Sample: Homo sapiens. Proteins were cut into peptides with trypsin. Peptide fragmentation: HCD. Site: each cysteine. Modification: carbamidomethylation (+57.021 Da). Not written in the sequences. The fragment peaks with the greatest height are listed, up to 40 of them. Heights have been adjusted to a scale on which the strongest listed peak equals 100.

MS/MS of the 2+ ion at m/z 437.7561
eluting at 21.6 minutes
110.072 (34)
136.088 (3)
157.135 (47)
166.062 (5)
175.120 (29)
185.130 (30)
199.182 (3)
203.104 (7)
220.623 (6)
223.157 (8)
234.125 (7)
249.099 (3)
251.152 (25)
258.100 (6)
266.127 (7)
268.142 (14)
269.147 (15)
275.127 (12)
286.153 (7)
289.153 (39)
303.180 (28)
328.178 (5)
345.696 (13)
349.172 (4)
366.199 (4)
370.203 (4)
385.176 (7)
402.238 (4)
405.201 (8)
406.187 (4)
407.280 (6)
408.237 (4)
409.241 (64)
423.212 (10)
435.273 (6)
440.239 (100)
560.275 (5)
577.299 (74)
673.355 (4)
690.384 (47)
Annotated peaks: 175.120 y1, 303.180 y2, 440.239 y3, 577.299 y4, 289.153 y4²⁺, 690.384 y5, 345.696 y5²⁺, 402.238 y6²⁺, 185.130 b2, 435.273 b4, 286.153 y2-NH3, 423.212 y3-NH3, 560.275 y4-NH3, 673.355 y5-NH3, 157.135 a2, 407.280 a4, 223.157 int. LH-CO, 251.152 int. LH, 266.127 int. HQ, 275.127 int. HH, 110.072 immonium H
Interpretation: ALLHHQR (confidence 0.90); alternatively ALIHHQR (confidence 0.10)
Mods: none | Precursor error: +4.9 ppm | Cleavages seen: 6 of 6 | Stretches of unproven order: none